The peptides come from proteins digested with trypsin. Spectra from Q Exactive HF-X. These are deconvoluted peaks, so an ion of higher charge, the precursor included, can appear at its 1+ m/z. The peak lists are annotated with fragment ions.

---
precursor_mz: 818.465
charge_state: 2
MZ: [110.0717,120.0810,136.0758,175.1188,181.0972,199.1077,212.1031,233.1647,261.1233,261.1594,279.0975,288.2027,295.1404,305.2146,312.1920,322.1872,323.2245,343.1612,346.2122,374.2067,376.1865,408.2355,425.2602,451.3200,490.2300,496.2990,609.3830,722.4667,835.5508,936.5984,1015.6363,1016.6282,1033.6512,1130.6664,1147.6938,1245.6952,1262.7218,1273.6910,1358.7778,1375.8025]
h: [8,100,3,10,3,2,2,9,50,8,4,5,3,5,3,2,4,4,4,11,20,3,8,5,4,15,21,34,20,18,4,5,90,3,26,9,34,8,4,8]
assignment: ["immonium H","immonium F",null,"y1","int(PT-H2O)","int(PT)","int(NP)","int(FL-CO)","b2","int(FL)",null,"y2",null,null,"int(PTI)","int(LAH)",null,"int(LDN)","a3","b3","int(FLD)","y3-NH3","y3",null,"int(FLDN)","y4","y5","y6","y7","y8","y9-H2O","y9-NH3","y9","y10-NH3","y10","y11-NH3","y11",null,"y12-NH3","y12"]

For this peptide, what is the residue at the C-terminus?
It is arginine (R).

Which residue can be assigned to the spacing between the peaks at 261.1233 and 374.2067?
gap=113.0834; residue=leucine or isoleucine (L/I); residue mass=113.0841

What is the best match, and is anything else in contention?
[Acetyl]-AFLDNPTIILAHIR [99%]

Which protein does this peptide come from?
Target of rapamycin complex 2 subunit MAPKAP1 (MAPKAP1, A0A9F2N967), residues 2 to 15.

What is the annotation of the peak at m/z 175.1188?
The signal at m/z 175.1188 corresponds to y1, namely the last residue (R), charge 1+.

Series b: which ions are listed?
b2 and b3.

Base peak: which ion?
Peak m/z 120.0810 -> immonium F: the immonium ion of phenylalanine.